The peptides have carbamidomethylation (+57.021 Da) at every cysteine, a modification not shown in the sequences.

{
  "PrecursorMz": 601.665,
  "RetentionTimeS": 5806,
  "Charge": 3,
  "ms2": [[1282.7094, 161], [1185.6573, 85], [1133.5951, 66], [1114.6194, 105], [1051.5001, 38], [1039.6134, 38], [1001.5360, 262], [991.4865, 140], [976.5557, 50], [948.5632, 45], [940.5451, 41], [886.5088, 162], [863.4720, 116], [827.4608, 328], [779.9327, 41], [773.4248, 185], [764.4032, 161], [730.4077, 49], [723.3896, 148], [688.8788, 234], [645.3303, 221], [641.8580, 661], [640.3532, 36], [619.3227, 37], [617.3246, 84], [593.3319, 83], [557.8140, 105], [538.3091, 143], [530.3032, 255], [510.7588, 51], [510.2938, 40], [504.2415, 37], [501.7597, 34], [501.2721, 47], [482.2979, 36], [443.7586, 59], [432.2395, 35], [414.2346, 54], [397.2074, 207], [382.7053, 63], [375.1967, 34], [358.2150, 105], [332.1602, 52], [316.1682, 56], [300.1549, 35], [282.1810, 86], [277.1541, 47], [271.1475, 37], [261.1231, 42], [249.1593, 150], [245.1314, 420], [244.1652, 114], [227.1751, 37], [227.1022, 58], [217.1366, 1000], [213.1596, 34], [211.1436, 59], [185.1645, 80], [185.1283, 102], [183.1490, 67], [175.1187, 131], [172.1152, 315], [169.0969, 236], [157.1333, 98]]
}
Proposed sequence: MILYPAIDLKDGQAVR, 0.99
Mods: none | Elemental formula: C81H135N21O23S | Monoisotopic mass: 1801.9760 Da | Bond coverage: 11 of 15 | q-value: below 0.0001 | Protein: 1-(5-phosphoribosyl)-5-[(5-phosphoribosylamino)methylideneamino] imidazole-4-carboxamide isomerase 1 (hisA1, Q5LU97) | Position in protein: 1-16 | Organism: Ruegeria pomeroyi | Neutral mass: 1801.973 Da
Fragment annotation: 157.1333 -> internal-AI-CO, 169.0969 -> internal-PA, 175.1187 -> y1, 185.1283 -> internal-AI, 217.1366 -> a2, 227.1751 -> internal-IL, 245.1314 -> b2, 249.1593 -> internal-LY-CO, 261.1231 -> internal-YP, 277.1541 -> internal-LY, 282.1810 -> internal-PAI, 300.1549 -> internal-AID, 332.1602 -> internal-YPA, 358.2150 -> b3, 397.2074 -> internal-PAID, 414.2346 -> internal-LKDG, 443.7586 -> y8++, 501.2721 -> y9++, 510.2938 -> internal-PAIDL, 530.3032 -> y5, 557.8140 -> y10++, 593.3319 -> y11++, 641.8580 -> y12++, 645.3303 -> y6, 723.3896 -> y13++, 773.4248 -> y7, 779.9327 -> y14++, 827.4608 -> y15-H2O++, 886.5088 -> y8, 1001.5360 -> y9, 1114.6194 -> y10, 1185.6573 -> y11, 1282.7094 -> y12
Probable second peptide in the scan: ARVPNPEVLPLIEAER [z=3] - 375.1967 -> y3, 504.2415 -> y4, 538.3091 -> b5, 617.3246 -> y5, 730.4077 -> y6, 764.4032 -> b7, 863.4720 -> b8, 940.5451 -> y8, 976.5557 -> b9, 1039.6134 -> y9

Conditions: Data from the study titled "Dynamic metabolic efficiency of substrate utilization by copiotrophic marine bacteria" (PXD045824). Species listed for the study: Alteromonas macleodii and Ruegeria pomeroyi DSS-3. Two copiotrophic marine bacteria, Ruegeria pomeroyi DSS-3 and Alteromonas macleodii MIT1002, were grown in batch culture on glucose, acetate, or both at equal carbon equivalents. Growth, uptake, respiration and gene and protein expression were followed through the growth cycle to understand determinants of bacterial growth and carbon use efficiency. Proteomes of biological triplicates were measured by label-free LC-MS/MS. Sample details: strain: DSS-3; material: cells; medium: acetate. enzyme=trypsin. Recorded on Orbitrap Fusion.